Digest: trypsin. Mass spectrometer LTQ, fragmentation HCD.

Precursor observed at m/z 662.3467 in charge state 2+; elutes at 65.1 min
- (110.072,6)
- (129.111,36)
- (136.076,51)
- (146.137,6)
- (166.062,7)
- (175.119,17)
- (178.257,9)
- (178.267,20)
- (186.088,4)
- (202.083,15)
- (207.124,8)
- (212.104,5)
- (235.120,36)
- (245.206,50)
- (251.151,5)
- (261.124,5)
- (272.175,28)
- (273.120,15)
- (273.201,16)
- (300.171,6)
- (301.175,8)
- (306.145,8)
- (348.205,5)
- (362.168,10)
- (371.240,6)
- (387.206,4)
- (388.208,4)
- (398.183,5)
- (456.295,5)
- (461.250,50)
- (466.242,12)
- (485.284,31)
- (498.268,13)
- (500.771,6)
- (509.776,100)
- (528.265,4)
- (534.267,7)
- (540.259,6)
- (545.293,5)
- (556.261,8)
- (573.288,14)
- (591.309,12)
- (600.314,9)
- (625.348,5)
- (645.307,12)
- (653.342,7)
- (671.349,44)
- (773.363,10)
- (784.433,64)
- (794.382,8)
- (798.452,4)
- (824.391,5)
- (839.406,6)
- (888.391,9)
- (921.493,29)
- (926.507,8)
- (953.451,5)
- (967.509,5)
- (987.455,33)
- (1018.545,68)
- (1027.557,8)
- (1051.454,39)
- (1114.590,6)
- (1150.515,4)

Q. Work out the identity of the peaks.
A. 175.119 (y1), 371.240 (y3), 485.284 (y4), 600.314 (y5), 671.349 (y6), 784.433 (y7), 921.493 (y8), 461.250 (y8^2+), 1018.545 (y9), 509.776 (y9^2+), 591.309 (y10^2+), 306.145 (b3), 540.259 (b5), 653.342 (b6), 839.406 (b8), 953.451 (b9), 500.771 (y9-H2O^2+), 625.348 (a6), 207.124 (internal PH-CO), 212.104 (internal NP), 235.120 (internal PH), 251.151 (internal HL), 261.124 (internal YP), 348.205 (internal PHL), 398.183 (internal YPH), 534.267 (internal PHLAD), 110.072 (imm. H), 136.076 (imm. Y)

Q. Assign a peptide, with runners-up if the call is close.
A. AAYPHLADNPVR (confident, 99%)

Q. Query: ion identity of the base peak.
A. That's y9^2+ at m/z 509.776, in other words the last 9 residues (PHLADNPVR), charge 2+.